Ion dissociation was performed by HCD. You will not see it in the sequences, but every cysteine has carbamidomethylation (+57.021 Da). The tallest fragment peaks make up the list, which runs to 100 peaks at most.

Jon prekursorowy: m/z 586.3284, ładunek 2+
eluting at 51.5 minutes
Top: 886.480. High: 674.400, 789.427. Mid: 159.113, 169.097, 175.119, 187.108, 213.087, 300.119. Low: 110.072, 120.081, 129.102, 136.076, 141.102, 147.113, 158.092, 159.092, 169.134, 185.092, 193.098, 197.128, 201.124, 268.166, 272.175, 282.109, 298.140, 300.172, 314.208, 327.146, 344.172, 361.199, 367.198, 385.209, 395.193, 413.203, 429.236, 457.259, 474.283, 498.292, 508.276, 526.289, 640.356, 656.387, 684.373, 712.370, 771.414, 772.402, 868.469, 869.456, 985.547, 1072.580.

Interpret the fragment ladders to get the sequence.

The precursor has m/z 586.3284 and charge 2+, which gives a neutral mass of 1170.642 Da.

y series, C-terminal residue first, counted from water plus a proton (19.018):
y1 175.119: +156.101 = R
y2 361.199: +186.080 = W
y3 474.283: +113.084 = L/I
y5 674.400: +200.117 = a mass that would fit L/I + S, or T + V
y6 789.427: +115.027 = D
y7 886.480: +97.053 = P
y8 985.547: +99.067 = V
y9 1072.580: +87.033 = S
Subtract the last y ion from the whole peptide (MH+): 99.07 = V

Sequence with mass gaps: VSVPD<gap 200.117>LWR. Any L could be I.

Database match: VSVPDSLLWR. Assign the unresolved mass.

200.117 Da is SL, whose residues add up to 200.116.
Its calculated mass is 1170.640 Da, and the precursor gives 1170.642.

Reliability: confident
Interpreted peaks: y1 175.12 | y2 361.20 | y3 474.28 | y5 674.40 | y6 789.43 | y7 886.48 | y8 985.55 | y9 1072.58 | b2 187.11 | y1-NH3 158.09 | y2-NH3 344.17 | y3-NH3 457.26 | y5-H2O 656.39 | y6-H2O 771.41 | y6-NH3 772.40 | y7-H2O 868.47 | y7-NH3 869.46 | b2-H2O 169.10 | b3-H2O 268.17 | a2 159.11 | int VP-CO 169.13 | int PD-CO 185.09 | int VP 197.13 | int SL 201.12 | int PD 213.09 | int LW-CO 272.18 | int PDS-H2O 282.11 | int PDS 300.12 | int LW 300.17 | int SLL 314.21 | int PDSL 413.20 | int DSLL 429.24 | int PDSLL 526.29 | int PDSLLW 712.37 | Imm-W 159.09